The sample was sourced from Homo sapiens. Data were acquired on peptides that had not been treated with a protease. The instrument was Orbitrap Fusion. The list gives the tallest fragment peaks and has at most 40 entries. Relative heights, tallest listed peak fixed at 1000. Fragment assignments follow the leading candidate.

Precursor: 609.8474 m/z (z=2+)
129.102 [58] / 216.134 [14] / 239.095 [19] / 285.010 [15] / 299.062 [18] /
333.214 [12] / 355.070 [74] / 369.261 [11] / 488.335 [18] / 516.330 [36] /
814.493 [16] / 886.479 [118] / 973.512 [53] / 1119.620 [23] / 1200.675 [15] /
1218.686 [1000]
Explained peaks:
mz,ion
1218.69,parent
886.48,b8
973.51,b9
516.33,b4
488.34,a4
333.21,y3
369.26,b3
Top candidate: RVIFPTGDSKV
Probability correct: 90%
Next best: n/a
Formula: C55H91N15O16 | Explained intensity: 83% | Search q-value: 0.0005 | Organism: Homo sapiens